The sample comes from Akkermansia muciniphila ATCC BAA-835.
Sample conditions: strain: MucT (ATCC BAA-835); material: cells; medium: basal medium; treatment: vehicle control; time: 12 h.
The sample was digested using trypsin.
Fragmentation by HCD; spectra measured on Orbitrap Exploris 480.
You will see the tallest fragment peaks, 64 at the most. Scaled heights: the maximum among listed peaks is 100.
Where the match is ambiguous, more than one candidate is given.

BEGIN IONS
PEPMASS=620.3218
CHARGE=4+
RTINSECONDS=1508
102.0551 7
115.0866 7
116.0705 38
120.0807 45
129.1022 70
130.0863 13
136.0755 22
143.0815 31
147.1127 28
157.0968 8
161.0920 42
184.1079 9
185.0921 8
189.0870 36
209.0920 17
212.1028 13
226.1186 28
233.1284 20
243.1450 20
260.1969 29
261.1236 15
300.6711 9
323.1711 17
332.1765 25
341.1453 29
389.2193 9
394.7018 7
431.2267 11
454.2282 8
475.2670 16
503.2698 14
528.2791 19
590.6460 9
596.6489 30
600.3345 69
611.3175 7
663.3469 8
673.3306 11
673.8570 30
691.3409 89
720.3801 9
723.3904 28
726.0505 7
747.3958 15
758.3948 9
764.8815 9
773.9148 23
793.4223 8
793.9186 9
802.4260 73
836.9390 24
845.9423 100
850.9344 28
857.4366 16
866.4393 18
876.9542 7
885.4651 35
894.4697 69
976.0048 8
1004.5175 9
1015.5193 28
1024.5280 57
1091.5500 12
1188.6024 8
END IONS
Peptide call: STNKPYPSGTVLRDTNFPNEIK [99%]
PTMs: none | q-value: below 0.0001 | Taxon: Akkermansia muciniphila | Neutral mass: 2477.258 Da | Residues whose order the peaks leave open: S1-T2, L12-N16, P18-E20
Peak identities:
imm E	102.0551
imm F	120.0807
y1-H2O	129.1022
y1-NH3	130.0863
imm Y	136.0755
y1	147.1127
internal PS-CO	157.0968
a2	161.0920
internal PN-CO	184.1079
internal PS	185.0921
b2	189.0870
internal PN	212.1028
internal PY-CO	233.1284
internal NK	243.1450
y2	260.1969
internal PY	261.1236
y5^2	300.6711
internal PNE	341.1453
internal KPY	389.2193
b7^2	394.7018
b4	431.2267
internal PNEI	454.2282
b5	528.2791
y16^3	596.6489
y5	600.3345
a6	663.3469
b6-H2O	673.3306
y11^2	673.8570
b6	691.3409
y12^2	723.3904
y19^3	726.0505
y13^2	773.9148
y14-H2O^2	793.4223
y14-NH3^2	793.9186
y14^2	802.4260
y15-H2O^2	836.9390
y15^2	845.9423
b16-H2O^2	857.4366
b16^2	866.4393
y16-H2O^2	885.4651
y16^2	894.4697
y17^2	976.0048
y18-H2O^2	1015.5193
y18^2	1024.5280